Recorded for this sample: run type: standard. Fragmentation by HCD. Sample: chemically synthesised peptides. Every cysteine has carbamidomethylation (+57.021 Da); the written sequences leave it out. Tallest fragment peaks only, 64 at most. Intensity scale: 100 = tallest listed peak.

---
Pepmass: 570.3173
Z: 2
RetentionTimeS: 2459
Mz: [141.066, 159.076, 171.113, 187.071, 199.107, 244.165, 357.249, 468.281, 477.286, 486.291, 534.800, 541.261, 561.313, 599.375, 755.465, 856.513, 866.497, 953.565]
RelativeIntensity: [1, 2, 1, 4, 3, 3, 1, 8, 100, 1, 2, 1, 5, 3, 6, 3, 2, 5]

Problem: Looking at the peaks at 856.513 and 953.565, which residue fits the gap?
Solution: Observed difference: 97.052. Matching residue: proline (P). Residue mass: 97.053.

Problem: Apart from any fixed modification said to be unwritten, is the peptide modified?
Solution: No.

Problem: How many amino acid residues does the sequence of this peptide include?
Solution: Length: 11 residues.

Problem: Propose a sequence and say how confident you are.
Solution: ADPTGVLELPK 99%

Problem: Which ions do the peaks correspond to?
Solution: 477.286 y9^2+ | 468.281 y4-H2O | 755.465 y7 | 561.313 precursor-H2O^2+ | 953.565 y9 | 187.071 b2 | 856.513 y8 | 599.375 y5 | 244.165 y2 | 199.107 int(PT) | 534.800 y10^2+ | 159.076 a2 | 541.261 b6 | 357.249 y3 | 486.291 y4 | 171.113 int(PT-CO)